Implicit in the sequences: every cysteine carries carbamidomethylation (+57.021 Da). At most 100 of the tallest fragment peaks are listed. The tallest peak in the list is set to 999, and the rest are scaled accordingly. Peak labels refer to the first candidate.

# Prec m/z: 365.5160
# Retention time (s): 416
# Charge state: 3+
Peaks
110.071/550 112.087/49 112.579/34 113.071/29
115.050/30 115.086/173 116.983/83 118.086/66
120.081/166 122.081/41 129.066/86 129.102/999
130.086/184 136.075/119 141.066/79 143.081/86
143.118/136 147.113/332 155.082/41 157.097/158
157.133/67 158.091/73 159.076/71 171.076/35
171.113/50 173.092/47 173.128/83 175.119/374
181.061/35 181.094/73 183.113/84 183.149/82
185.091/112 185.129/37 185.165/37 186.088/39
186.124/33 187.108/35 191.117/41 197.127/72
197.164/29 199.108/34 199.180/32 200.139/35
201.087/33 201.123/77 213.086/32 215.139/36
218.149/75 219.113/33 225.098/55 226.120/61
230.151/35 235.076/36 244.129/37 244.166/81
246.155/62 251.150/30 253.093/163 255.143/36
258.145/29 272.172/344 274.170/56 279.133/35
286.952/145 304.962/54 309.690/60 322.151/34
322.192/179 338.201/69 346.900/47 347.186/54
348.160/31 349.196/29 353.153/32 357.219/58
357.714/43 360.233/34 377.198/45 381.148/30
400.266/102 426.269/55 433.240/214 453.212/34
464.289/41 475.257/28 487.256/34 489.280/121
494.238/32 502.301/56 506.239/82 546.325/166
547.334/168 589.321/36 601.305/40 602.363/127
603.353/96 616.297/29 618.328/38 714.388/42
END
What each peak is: 175.119 (y1), 272.172 (y2), 487.256 (y4), 601.305 (y5), 714.388 (y6), 129.066 (b2), 381.148 (b4), 494.238 (b5), 158.091 (y1-NH3), 255.143 (y2-NH3), 353.153 (b7-NH3²⁺), 110.071 (imm. H), 112.087 (imm. R-NH3)
Candidates, best first: {"GADHINNTPR": "high"}
Modified residues: none | Theoretical neutral mass: 1093.5265 Da | Error: -0.3 ppm | Intensity explained: 19% | Cleavages seen: 6 of 9 | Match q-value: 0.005 | Measured neutral mass: 1093.526 Da | Residues whose order the peaks leave open: G1-A2, D3-H4, N7-T8

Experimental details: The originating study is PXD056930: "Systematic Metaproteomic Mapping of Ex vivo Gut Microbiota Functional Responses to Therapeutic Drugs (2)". The sample: organism: human gut metagenome; material: feces (ex vivo cultured gut microbiota). The peptides result from digestion with trypsin. Acquired on Orbitrap Exploris 480 with HCD.